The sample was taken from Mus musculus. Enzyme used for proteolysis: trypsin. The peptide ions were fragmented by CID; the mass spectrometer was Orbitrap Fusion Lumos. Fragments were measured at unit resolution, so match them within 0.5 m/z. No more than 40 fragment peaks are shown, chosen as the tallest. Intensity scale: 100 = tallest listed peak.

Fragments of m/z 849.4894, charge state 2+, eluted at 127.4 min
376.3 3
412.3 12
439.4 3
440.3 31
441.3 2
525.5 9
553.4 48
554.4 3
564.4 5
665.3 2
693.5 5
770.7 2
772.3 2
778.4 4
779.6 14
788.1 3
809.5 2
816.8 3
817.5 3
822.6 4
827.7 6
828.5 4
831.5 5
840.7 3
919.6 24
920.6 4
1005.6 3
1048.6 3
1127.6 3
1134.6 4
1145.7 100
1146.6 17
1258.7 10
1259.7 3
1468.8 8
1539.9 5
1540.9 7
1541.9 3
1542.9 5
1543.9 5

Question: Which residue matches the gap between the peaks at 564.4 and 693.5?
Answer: The observed gap, 129.1, agrees with the residue mass of glutamate (E), 129.0.

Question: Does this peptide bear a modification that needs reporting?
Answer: Yes. To be listed: a TMT 6/10/11-plex tag on the N-terminus and a TMT 6/10/11-plex tag on K11.

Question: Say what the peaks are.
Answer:
- 1145.7: y_8
- 553.4: b_3
- 440.3: b_2
- 919.6: y_6
- 1146.6: y_8 iso1
- 779.6: b_5
- 412.3: a_2
- 1258.7: y_9
- 525.5: a_3
- 564.4: y_3
- 693.5: y_4
- 822.6: y_5
- 1134.6: b_8
- 920.6: y_6 iso1
- 554.4: b_3 iso1
- 840.7: precursor-H2O++
- 376.3: y_1
- 1048.6: y_7
- 1005.6: b_7
- 1127.6: y_8-H2O
- 1259.7: y_9 iso1
- 441.3: b_2 iso1

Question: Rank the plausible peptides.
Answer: (+229.16)-PLLPEPEETSK(+229.16) (confident)